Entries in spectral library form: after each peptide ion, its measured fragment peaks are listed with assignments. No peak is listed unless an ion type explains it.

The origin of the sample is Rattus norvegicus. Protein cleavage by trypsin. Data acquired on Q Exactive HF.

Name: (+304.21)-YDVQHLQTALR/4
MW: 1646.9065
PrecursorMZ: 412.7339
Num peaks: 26
110.071 76 Imm-H
136.076 12 Imm-Y
158.092 7 y1-NH3
175.119 38 y1
223.155 9 internal-HL-CO
251.151 13 internal-HL
266.125 7 internal-QH
271.177 9 y2-NH3
288.203 17 y2
359.240 19 y3
365.193 11 internal-VQH
379.209 10 internal-QHL
440.283 66 a1
460.288 45 y4
474.773 35 y8-H2O++
570.337 13 y5-H2O
571.319 16 y5-NH3
583.305 73 b2
588.346 63 y5
684.404 9 y6-NH3
701.431 100 y6
810.432 13 b4
821.463 11 y7-NH3
838.489 90 y7
949.525 30 y8-NH3
966.548 9 y8
Confidence in the match: 99%

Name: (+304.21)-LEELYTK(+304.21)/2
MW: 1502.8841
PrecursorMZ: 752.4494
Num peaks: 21
305.214 8 whole tag
390.304 5 a1
418.299 13 b1
451.320 12 y1
519.346 2 a2
547.341 10 b2
552.368 15 y2
648.389 3 a3
676.384 22 b3
715.431 18 y3
761.473 4 a4
789.468 24 b4
828.515 9 y4
924.537 4 a5
952.531 18 b5
957.558 7 y5
1035.568 2 b6-H2O
1053.580 8 b6
1068.590 2 y6-H2O
1086.601 11 y6
1503.892 100 parent
Confidence in the match: 99%

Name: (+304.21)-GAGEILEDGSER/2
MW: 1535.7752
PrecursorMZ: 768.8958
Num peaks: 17
175.119 25 y1
305.215 13 whole tag
362.236 9 b1
433.273 5 b2
448.215 100 y4
563.242 16 y5
619.338 21 b4
732.422 22 b5
760.388 7 parent-NH3++
805.370 6 y7
845.505 12 b6
918.452 5 y8
974.549 5 b7
975.552 6 b7 13C
1089.576 30 b8
1104.521 12 y10
1175.548 7 y11
Confidence in the match: 99%

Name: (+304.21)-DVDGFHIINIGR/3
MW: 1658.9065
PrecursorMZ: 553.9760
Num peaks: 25
110.071 100 Imm-H
120.081 32 Imm-F
175.119 9 y1
200.139 8 internal-IN-CO
223.156 8 internal-HI-CO
228.135 6 internal-IN
251.150 5 internal-HI
305.215 9 whole tag
341.219 4 internal-IIN
342.156 5 internal-GFH
420.242 9 b1
459.268 13 y4
519.311 5 b2
572.352 58 y5
634.337 13 b3
685.436 56 y6
691.359 32 b4
810.432 27 a5
822.495 31 y7
838.427 55 b5
947.492 7 a6
975.486 16 b6
1026.585 11 y9
1141.613 9 y10
1240.684 5 y11
Confidence in the match: 99%